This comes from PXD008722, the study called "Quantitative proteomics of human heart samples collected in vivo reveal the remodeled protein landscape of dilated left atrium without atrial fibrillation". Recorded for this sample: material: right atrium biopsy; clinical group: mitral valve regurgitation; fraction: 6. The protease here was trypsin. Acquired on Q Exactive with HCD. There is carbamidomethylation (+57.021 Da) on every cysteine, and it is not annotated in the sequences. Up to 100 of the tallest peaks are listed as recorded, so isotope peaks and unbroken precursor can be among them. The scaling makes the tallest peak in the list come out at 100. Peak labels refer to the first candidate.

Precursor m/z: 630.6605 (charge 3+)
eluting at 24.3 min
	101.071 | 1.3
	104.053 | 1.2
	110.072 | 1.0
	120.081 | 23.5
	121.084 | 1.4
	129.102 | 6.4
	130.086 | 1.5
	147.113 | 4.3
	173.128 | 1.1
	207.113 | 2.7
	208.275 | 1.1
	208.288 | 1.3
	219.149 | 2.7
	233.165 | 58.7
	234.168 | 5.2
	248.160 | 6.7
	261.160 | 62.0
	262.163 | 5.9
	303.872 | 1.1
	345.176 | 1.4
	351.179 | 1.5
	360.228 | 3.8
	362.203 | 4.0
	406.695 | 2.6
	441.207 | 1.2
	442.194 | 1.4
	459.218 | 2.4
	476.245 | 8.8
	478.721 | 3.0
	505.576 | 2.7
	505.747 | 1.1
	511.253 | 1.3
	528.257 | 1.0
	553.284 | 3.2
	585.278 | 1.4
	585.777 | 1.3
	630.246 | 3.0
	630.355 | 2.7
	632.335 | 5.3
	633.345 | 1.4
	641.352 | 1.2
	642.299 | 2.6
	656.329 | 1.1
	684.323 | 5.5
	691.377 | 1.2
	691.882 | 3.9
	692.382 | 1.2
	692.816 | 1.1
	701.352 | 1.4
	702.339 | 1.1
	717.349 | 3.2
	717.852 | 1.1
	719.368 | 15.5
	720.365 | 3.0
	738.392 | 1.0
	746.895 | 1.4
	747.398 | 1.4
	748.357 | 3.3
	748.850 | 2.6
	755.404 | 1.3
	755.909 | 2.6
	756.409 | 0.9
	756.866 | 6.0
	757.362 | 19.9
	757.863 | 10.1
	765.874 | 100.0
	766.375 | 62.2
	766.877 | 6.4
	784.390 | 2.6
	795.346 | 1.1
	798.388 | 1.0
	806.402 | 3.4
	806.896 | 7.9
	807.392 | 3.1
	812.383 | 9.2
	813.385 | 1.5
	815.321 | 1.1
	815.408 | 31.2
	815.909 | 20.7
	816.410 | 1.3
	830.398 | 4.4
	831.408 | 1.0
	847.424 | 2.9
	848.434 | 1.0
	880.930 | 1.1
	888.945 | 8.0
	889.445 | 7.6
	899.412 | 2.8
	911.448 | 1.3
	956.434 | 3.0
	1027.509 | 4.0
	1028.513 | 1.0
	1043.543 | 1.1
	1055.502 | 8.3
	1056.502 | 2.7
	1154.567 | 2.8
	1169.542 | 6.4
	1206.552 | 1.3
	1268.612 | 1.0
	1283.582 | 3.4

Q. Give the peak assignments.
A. 765.874 [y14^2], 766.375 [y14^2 13C], 261.160 [b2], 233.165 [a2], 815.408 [y15^2], 120.081 [imm F], 815.909 [y15^2 13C], 757.362 [y14-NH3^2], 719.368 [y7], 757.863 [y14-NH3^2 13C], 476.245 [y4], 888.945 [y16^2], 806.896 [y15-NH3^2], 889.445 [y16^2 13C], 248.160 [y2], 766.877 [y14^2 13C2], 129.102 [y1-H2O], 756.866 [y14-H2O^2], 262.163 [b2 13C], 684.323 [internal-PARNNM], 632.335 [y6], 234.168 [a2 13C], 830.398 [y8-NH3], 147.113 [y1], 362.203 [y3], 360.228 [b3], 806.402 [y15-H2O^2], 717.349 [y13^2], 553.284 [internal-PARNN], 807.392 [y15-NH3^2 13C], 720.365 [y7 13C], 847.424 [y8], 1154.567 [b10-NH3], 459.218 [y4-NH3], 351.179 [y7-H2O^2], 130.086 [y1-NH3], 701.352 [y7-H2O], 345.176 [y3-NH3], 121.084 [imm F 13C], 816.410 [y15^2 13C2], 101.071 [imm Q], 1206.552 [y11], 104.053 [imm M], 717.852 [y13^2 13C], 1043.543 [b9], 702.339 [y7-NH3], 831.408 [y8-NH3 13C], 848.434 [y8 13C]

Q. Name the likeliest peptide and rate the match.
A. IFVPARNNMQSGVNNTK (0.99)

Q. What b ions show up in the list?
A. b2, b3 and b9.

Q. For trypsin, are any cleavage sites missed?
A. After R6; 1 in total.

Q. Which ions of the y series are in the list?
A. y1, y2, y3, y4, y6, y7, y8, y11, y13, y14, y15 and y16.

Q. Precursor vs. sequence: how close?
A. From the calculated m/z, 630.6599, an error of +1.0 ppm follows.